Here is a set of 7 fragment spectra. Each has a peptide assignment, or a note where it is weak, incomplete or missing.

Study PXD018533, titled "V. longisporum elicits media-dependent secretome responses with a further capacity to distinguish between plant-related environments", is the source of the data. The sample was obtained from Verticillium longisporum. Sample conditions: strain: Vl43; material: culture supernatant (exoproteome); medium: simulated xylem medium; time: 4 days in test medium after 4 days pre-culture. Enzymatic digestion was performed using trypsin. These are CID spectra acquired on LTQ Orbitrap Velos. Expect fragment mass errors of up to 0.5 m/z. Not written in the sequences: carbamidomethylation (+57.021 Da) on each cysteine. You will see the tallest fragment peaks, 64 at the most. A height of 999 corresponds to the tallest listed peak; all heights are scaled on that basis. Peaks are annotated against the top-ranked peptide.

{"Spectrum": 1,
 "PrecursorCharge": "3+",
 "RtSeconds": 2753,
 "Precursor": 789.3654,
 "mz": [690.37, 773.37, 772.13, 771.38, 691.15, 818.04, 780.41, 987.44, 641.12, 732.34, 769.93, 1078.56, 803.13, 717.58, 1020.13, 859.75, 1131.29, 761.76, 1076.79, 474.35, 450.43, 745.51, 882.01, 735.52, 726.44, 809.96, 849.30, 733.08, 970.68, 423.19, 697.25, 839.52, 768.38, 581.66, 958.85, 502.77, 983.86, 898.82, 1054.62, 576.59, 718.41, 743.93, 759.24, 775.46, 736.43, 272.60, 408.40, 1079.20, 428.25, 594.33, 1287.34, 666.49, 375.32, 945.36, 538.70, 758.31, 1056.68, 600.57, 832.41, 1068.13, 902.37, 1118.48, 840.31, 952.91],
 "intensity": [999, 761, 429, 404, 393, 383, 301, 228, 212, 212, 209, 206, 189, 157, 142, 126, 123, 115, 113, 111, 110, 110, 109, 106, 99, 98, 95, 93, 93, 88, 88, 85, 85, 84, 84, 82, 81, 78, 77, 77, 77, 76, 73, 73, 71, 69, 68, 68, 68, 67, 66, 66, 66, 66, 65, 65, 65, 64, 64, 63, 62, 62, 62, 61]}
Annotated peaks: y11++ = 690.37; y13-H2O++ = 773.37; y14++ = 818.04; b10+ = 987.44; b7+ = 732.34; y8+ = 1078.56; b8+ = 803.13; b14-H2O++ = 717.58; b14++ = 726.44; b19++ = 1068.13
Candidate: NAFTGQLAPSPGFYNEYNYGR
Certainty: 60%

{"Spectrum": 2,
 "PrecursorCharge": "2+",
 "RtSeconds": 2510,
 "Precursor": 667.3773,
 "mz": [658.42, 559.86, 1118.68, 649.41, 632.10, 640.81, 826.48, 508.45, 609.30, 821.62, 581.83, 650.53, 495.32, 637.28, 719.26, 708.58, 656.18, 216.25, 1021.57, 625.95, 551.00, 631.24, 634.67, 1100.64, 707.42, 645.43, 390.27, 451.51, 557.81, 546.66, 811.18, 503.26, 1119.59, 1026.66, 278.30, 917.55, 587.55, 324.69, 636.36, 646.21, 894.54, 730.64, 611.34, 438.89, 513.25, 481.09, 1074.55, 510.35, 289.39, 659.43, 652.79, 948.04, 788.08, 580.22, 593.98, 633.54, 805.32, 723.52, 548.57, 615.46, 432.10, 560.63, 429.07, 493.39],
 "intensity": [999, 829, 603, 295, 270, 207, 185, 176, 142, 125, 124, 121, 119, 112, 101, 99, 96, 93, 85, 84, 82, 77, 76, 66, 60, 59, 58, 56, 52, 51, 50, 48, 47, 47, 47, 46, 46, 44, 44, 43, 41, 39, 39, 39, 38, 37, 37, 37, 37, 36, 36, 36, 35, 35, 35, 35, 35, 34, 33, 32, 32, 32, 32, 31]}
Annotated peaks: prec-H2O++ = 658.42; y10++ = 559.86; y10+ = 1118.68; b8+ = 826.48; y4+ = 508.45; y5+ = 609.30; y7+ = 821.62; b5-H2O+ = 495.32; y6+ = 708.58; b2+ = 216.25; y9+ = 1021.57; y10-H2O++ = 551.00; y10-H2O+ = 1100.64; b7-H2O+ = 707.42; y10+ M+1 = 1119.59; b5+ = 513.25
Candidate: NTPTVLVTGYLR
Certainty: 99%
Mass error: -0.1 ppm

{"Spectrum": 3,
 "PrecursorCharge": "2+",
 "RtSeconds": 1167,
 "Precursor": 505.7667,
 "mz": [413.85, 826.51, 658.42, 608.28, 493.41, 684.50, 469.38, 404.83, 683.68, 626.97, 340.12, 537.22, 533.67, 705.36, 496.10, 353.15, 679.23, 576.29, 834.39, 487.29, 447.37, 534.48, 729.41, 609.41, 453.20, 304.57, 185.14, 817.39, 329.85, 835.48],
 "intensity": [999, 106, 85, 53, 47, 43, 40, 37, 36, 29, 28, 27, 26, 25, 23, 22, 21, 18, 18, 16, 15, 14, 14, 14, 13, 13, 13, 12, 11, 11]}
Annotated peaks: y8++ = 413.85; y8+ = 826.51; y6+ = 658.42; y8-H2O++ = 404.83; b4+ = 353.15
Candidate: ALPAPGAEER
Certainty: 90%
Mass error: -0.4 ppm

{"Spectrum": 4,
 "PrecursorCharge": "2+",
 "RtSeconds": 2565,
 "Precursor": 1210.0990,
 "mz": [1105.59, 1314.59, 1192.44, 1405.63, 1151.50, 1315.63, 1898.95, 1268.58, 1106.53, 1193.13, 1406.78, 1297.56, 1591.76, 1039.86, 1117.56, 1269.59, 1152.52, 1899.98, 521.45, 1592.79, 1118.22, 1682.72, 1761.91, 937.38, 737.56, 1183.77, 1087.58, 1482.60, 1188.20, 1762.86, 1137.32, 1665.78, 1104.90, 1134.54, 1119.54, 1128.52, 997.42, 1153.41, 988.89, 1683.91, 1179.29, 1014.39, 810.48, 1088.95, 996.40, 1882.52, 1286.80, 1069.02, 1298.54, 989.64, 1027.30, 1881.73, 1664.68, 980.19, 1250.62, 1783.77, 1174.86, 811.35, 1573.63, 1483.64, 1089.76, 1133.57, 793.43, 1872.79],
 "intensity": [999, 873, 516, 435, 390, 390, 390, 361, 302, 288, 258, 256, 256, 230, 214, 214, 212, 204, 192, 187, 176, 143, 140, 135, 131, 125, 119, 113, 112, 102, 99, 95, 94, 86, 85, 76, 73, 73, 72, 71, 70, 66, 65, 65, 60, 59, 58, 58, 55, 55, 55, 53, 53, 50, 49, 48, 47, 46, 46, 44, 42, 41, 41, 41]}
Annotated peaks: y11+ = 1105.59; b12+ = 1314.59; y13+ = 1405.63; b11+ = 1151.50; b12+ M+1 = 1315.63; b18+ = 1898.95; y12+ = 1268.58; y11+ M+1 = 1106.53; y13+ M+1 = 1406.78; b12-NH3+ = 1297.56; y14+ = 1591.76; y19++ = 1039.86; y21++ = 1117.56; y12+ M+1 = 1269.59; b11+ M+1 = 1152.52; b18+ M+1 = 1899.98; y5+ = 521.45; y14+ M+1 = 1592.79; b16+ = 1682.72; y16+ = 1761.91; y9+ = 937.38; y11-H2O+ = 1087.58; b14+ = 1482.60; y16+ M+1 = 1762.86; b22++ = 1137.32; b16-NH3+ = 1665.78; b11-NH3+ = 1134.54; b10-NH3+ = 997.42; y18++ = 988.89; b16+ M+1 = 1683.91; b10+ = 1014.39; b9-H2O+ = 810.48; y20++ = 1088.95; b10-H2O+ = 996.40; b12-NH3+ M+1 = 1298.54; b18-NH3+ = 1881.73; b16-H2O+ = 1664.68; y12-H2O+ = 1250.62; b17+ = 1783.77; y14-H2O+ = 1573.63; b14+ M+1 = 1483.64; b11-H2O+ = 1133.57
Candidate: NAGVTSQGLWHYPASITDTATTK
Certainty: 99%
Mass error: +0.8 ppm

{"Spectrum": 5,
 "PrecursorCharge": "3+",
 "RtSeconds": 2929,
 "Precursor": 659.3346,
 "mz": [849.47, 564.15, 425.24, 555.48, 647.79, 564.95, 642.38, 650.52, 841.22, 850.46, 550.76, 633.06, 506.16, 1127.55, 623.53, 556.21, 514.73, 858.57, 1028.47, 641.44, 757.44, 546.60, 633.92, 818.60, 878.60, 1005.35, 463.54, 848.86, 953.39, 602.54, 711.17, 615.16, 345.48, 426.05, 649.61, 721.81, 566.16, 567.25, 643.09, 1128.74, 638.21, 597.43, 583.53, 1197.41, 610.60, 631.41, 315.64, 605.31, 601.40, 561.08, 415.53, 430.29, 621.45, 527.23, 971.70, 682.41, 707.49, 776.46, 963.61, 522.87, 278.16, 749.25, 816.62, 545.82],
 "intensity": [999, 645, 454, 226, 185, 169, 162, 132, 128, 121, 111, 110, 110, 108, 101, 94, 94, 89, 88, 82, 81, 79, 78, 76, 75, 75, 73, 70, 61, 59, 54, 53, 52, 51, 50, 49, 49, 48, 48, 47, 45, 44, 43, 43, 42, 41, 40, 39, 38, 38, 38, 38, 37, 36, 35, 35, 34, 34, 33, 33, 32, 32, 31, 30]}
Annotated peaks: y9+ = 849.47; b11++ = 564.15; y9++ = 425.24; b11-H2O++ = 555.48; b8-NH3+ = 841.22; y9+ M+1 = 850.46; y12-H2O++ = 550.76; b10-H2O++ or b10-NH3++ = 506.16; b11+ = 1127.55; b10++ = 514.73; b17++ or b8+ = 858.57; b10+ = 1028.47; b15++ = 757.44; b9-H2O+ = 953.39; b7+ = 711.17; b11+ M+1 = 1128.74; y7+ = 605.31
Candidate: DTHGNSVFLGVPFAATTGGK
Certainty: 90%
Mass error: +1.0 ppm

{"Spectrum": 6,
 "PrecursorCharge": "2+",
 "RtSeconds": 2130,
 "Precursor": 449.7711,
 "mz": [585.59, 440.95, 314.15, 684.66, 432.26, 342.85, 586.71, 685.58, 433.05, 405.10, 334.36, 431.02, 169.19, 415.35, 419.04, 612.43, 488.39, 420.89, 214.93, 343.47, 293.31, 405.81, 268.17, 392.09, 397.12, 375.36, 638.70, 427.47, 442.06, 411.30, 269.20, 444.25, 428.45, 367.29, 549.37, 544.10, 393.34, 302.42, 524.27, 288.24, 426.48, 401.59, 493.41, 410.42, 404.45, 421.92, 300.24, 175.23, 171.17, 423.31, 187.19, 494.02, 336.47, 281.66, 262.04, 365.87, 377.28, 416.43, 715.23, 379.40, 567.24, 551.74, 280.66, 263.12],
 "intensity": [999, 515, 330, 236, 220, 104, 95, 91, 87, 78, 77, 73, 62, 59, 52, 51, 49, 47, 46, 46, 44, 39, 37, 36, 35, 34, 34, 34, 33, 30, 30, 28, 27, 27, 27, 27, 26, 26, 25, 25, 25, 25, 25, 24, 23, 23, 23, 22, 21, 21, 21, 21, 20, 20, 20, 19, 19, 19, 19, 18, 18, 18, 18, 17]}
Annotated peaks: y5+ = 585.59; prec-H2O++ = 440.95; b3+ = 314.15; y6+ = 684.66; y6++ = 342.85; y5+ M+1 = 586.71; y6+ M+1 = 685.58; y4+ = 488.39; y3+ = 375.36; b4+ = 411.30; b4-H2O+ = 393.34; b5+ = 524.27; y1+ = 175.23; a2+ = 187.19
Candidate: VDVPIISR
Certainty: 99%
Mass error: -0.8 ppm

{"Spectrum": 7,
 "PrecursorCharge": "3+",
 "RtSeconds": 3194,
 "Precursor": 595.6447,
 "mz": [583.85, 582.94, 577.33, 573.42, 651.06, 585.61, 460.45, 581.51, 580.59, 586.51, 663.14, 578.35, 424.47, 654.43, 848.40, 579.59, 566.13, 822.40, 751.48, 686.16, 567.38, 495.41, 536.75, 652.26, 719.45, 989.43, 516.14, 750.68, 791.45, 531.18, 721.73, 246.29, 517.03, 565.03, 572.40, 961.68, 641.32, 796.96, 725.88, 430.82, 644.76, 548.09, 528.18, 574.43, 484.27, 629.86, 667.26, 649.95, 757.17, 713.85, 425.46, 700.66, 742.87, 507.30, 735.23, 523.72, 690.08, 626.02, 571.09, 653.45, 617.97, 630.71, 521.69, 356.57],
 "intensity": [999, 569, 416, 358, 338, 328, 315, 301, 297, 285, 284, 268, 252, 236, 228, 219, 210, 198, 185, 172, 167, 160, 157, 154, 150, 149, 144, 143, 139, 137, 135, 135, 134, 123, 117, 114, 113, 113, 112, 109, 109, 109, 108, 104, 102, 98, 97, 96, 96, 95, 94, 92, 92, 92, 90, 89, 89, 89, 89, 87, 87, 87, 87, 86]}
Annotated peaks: y5+ = 573.42; y4+ = 460.45; y12++ or b13-H2O++ = 654.43; y2+ = 246.29; y5+ M+1 = 574.43; b14++ = 713.85
Candidate: AATAYSFSADNLLTIAR
Certainty: 90%
Mass error: +1.0 ppm